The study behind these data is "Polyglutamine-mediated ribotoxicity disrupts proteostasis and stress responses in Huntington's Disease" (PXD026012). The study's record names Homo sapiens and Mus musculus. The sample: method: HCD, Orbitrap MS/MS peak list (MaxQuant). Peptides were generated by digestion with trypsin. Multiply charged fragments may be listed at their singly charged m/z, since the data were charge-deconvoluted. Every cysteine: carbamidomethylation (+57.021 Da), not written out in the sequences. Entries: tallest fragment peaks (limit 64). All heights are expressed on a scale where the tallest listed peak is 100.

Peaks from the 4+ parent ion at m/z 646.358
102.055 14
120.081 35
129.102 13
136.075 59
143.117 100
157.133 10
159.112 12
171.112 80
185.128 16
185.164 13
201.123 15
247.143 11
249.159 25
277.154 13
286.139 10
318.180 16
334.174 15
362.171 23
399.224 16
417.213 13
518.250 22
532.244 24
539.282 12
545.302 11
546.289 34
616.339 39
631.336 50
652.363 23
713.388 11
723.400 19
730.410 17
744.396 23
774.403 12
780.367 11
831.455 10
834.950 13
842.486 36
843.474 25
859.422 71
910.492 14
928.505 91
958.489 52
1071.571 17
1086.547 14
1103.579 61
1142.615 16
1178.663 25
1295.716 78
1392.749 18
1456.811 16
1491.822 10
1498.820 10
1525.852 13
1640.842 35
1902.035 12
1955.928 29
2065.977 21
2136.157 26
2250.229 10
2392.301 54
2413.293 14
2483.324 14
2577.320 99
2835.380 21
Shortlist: {"VAYISFGPHAGKLVAIVDVIDQNR": "99%"}
Molecular formula: C118H188N32O33
Calculated mass: 2581.4017 Da
Share of listed intensity explained: 33%
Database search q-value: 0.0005
Observed mass: 2581.403 Da
Residues the ladder does not order: S5-F6, G7-V14, V19-I20, Q22-R24
Peaks accounted for:
102.055 14 n/a
120.081 35 imm(F)
129.102 13 n/a
136.075 59 imm(Y)
143.117 100 a2
157.133 10 n/a
159.112 12 n/a
171.112 80 b2
185.128 16 n/a
185.164 13 n/a
201.123 15 n/a
247.143 11 n/a
249.159 25 n/a
277.154 13 n/a
286.139 10 n/a
318.180 16 n/a
334.174 15 b3
362.171 23 n/a
399.224 16 AIVD internal
417.213 13 y3
518.250 22 n/a
532.244 24 y4
539.282 12 n/a
545.302 11 n/a
546.289 34 n/a
616.339 39 n/a
631.336 50 n/a
652.363 23 n/a
713.388 11 n/a
723.400 19 n/a
730.410 17 n/a
744.396 23 y6
774.403 12 n/a
780.367 11 n/a
831.455 10 n/a
834.950 13 n/a
842.486 36 n/a
843.474 25 n/a
859.422 71 y7
910.492 14 n/a
928.505 91 n/a
958.489 52 y8
1071.571 17 y9
1086.547 14 n/a
1103.579 61 n/a
1142.615 16 y10
1178.663 25 n/a
1295.716 78 n/a
1392.749 18 n/a
1456.811 16 n/a
1491.822 10 n/a
1498.820 10 n/a
1525.852 13 n/a
1640.842 35 n/a
1902.035 12 y18
1955.928 29 n/a
2065.977 21 n/a
2136.157 26 y20
2250.229 10 n/a
2392.301 54 n/a
2413.293 14 n/a
2483.324 14 y23
2577.320 99 n/a
2835.380 21 n/a